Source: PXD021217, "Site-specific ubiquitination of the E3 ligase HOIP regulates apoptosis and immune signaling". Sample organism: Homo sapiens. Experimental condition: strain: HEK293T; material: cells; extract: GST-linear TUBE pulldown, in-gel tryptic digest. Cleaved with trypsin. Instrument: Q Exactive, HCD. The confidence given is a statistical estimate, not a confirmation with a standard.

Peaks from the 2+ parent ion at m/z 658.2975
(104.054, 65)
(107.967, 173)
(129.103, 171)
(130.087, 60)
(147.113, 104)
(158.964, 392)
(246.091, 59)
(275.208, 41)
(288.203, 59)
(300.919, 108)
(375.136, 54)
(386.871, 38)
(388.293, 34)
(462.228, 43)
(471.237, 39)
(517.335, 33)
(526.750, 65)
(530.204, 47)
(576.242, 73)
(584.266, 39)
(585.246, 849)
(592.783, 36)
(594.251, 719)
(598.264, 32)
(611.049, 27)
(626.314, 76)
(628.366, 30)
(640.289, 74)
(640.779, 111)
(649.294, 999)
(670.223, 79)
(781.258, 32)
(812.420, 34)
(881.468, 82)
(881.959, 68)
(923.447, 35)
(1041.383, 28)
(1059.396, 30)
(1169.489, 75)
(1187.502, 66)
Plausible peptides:
#1 MNEEKEELKK plus a calcium ion in place of two protons (+37.947 Da), site not determined [0.90]
From protein: TNFAIP3-interacting protein 1 (TNIP1, Q15025); Protein's organism: Homo sapiens
Peak assignments:
immonium M 104.05
y1-18 129.10
y1-17 130.09
y1 147.11
b2 246.09
y2 275.21
b3 375.14
y3 388.29
y7-18(2+) 462.23
y7(2+) 471.24
y4 517.34
y8-18(2+) 526.75
b9-18(2+) 576.24
y9-17(2+) 584.27
b9(2+) 585.25
y9(2+) 592.78
precursor-18(2+) 649.29
b6-18 781.26
y6 812.42
y7-18 923.45
b8 1041.38
b9 1169.49